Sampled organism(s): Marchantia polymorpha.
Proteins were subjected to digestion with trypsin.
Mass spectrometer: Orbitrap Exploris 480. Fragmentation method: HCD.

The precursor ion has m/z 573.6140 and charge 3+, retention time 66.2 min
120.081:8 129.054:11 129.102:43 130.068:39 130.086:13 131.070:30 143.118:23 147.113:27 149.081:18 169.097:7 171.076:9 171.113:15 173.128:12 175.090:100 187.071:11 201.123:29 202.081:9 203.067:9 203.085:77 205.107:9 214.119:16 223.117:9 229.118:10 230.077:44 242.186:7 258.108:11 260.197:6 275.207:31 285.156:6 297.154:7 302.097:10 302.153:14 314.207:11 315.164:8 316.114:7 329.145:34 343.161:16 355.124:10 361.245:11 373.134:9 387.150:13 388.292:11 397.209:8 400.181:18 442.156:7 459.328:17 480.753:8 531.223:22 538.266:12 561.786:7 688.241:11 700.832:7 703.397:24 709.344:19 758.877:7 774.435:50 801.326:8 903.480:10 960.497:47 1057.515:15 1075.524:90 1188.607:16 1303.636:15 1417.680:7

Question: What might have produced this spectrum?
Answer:
* MAVNDIDGEAEDAIKK	very high

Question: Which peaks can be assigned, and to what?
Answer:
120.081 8 unknown
129.054 11 unknown
129.102 43 y1-18
130.068 39 unknown
130.086 13 y1-17
131.070 30 unknown
143.118 23 internal AV-28
147.113 27 y1
149.081 18 unknown
169.097 7 unknown
171.076 9 unknown
171.113 15 internal AV
173.128 12 unknown
175.090 100 a2
187.071 11 internal GE
201.123 29 internal DI-28
202.081 9 internal ND-28
203.067 9 unknown
203.085 77 b2
205.107 9 unknown
214.119 16 internal VN
223.117 9 unknown
229.118 10 internal DI
230.077 44 internal ND
242.186 7 internal IK
258.108 11 internal GEA
260.197 6 unknown
275.207 31 y2
285.156 6 internal AVN
297.154 7 unknown
302.097 10 internal DGE
302.153 14 b3
314.207 11 unknown
315.164 8 unknown
316.114 7 internal AED
329.145 34 internal VND
343.161 16 internal NDI
355.124 10 unknown
361.245 11 unknown
373.134 9 internal DGEA
387.150 13 internal GEAE
388.292 11 y3
397.209 8 unknown
400.181 18 internal AVND
442.156 7 unknown
459.328 17 y4
480.753 8 y9^2
531.223 22 b5
538.266 12 y10^2
561.786 7 unknown
688.241 11 unknown
700.832 7 y13-17^2
703.397 24 y6
709.344 19 y13^2
758.877 7 y14^2
774.435 50 y7
801.326 8 unknown
903.480 10 y8
960.497 47 y9
1057.515 15 y10-18
1075.524 90 y10
1188.607 16 y11
1303.636 15 y12
1417.680 7 y13